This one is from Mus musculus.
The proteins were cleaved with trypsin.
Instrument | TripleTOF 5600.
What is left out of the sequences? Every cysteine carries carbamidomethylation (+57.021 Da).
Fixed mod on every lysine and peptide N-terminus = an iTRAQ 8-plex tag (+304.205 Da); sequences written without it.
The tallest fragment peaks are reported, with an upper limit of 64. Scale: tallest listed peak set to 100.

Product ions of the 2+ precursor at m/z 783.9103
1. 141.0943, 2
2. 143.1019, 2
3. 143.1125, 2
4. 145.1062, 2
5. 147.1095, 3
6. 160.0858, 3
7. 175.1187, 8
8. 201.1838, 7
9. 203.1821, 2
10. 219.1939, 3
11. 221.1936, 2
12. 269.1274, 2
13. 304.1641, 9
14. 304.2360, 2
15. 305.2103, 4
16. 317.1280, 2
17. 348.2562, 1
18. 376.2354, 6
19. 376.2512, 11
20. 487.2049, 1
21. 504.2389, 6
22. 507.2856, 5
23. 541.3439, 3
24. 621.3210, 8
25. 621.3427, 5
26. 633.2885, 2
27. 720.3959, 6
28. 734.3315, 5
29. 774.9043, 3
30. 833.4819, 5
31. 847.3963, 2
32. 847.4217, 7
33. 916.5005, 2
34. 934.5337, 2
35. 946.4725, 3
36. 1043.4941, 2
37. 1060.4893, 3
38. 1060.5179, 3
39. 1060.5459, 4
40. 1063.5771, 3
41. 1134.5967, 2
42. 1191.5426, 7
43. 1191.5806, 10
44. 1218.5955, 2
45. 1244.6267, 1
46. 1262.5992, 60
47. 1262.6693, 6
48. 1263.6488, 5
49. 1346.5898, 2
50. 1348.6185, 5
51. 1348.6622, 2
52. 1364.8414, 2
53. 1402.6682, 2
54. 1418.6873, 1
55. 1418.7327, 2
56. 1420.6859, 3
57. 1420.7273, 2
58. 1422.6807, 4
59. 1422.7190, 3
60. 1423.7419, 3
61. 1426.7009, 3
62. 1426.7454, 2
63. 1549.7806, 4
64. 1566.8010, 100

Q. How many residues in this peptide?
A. Residue count: 11.

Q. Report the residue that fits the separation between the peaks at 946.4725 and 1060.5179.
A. The gap amounts to 114.0454; the matching residue is asparagine (N) at residue mass 114.0429.

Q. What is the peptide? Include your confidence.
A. AMNVLTEAEER
ID confidence: high

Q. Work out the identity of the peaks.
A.
ion	m/z
y1	175.12
y2	304.16
tag ion	305.21
a1	348.26
b1	376.25
y4	504.24
b2	507.29
b3	621.34
y5	633.29
b4	720.40
y6	734.33
parent-H2O 2+	774.90
b5	833.48
y7	847.42
b6	934.53
y8	946.47
y9-NH3	1043.49
y9	1060.52
b7	1063.58
b8	1134.60
y10	1191.58
b9	1263.65
parent	1566.80

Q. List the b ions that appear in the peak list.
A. b1, b2, b3, b4, b5, b6, b7, b8 and b9.

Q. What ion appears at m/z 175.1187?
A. The ion at m/z 175.1187 is y1, corresponding to the last residue (R), charge 1+.